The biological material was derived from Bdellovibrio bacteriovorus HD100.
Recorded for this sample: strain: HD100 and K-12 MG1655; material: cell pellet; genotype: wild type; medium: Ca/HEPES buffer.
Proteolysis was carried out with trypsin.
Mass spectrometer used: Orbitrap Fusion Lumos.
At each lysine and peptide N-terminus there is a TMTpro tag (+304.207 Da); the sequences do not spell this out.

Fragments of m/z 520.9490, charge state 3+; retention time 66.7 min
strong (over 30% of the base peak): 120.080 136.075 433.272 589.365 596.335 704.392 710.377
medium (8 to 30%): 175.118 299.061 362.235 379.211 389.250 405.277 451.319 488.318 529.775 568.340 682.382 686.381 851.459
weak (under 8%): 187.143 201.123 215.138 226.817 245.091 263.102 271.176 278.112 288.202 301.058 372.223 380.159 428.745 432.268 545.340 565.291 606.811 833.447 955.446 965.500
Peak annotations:
m/z 120.080: imm F
m/z 136.075: imm Y
m/z 175.118: y1
m/z 187.143: int(TL-CO)
m/z 201.123: int(TV)
m/z 215.138: int(TL)
m/z 263.102: int(FD)
m/z 271.176: y2-NH3
m/z 278.112: int(YN)
m/z 288.202: y2
m/z 362.235: b1
m/z 372.223: y3-NH3
m/z 389.250: y3
m/z 405.277: a2
m/z 433.272: b2
m/z 488.318: y4
m/z 568.340: a3
m/z 589.365: y5
m/z 596.335: b3
m/z 682.382: a4
m/z 686.381: y6-H2O
m/z 704.392: y6
m/z 710.377: b4
m/z 833.447: y7-H2O
m/z 851.459: y7
m/z 955.446: b6-NH3
m/z 965.500: y8
Proposed peptide: GAYNFDTVTLR, probability 99%
Mods: only the fixed ones; Formula: C64[13C]7H110N16[15N]2O21; Monoisotopic mass: 1559.8268 Da; Precursor mass error: -1.1 ppm; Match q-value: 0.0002; Protein's organism: Bdellovibrio bacteriovorus; Precursor neutral mass: 1559.825 Da